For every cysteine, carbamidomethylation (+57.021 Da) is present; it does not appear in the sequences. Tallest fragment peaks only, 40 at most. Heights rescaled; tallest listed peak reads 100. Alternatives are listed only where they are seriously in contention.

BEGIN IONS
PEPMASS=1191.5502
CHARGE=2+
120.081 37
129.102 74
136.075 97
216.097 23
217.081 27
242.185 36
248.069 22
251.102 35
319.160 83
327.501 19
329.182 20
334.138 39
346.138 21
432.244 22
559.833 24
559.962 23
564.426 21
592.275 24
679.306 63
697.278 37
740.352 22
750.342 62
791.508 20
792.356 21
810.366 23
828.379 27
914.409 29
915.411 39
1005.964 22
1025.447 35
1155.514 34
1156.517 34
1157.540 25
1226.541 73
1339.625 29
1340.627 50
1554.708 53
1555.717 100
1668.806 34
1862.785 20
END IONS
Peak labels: 319.160 = y3 | 432.244 = y4 | 592.275 = y5 | 679.306 = y6 | 750.342 = y7 | 1155.514 = y10 | 1226.541 = y11 | 1339.625 = y12 | 1554.708 = y14 | 828.379 = b7 | 915.411 = b8 | 334.138 = b3-H2O | 697.278 = b6-H2O | 810.366 = b7-H2O | 1025.447 = b9-H2O | 216.097 = int SQ | 217.081 = int SE | 242.185 = int LK | 248.069 = int SC | 251.102 = int SY | 329.182 = int LSQ | 120.081 = imm(F) | 136.075 = imm(Y) | 1156.517 = y10 isotope
Assignment: TSYSEFLSQLANQYASCLKGD (prob. 99%)
Cleavages seen: 10 of 20

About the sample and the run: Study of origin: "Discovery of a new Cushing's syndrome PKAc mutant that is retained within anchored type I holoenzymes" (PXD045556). Organisms in this study: Escherichia coli and Homo sapiens. Sample conditions: material: purified recombinant PKA catalytic subunit; genotype: PKAc W196G; method: nano-LC C18, Orbitrap Fusion, HCD DDA.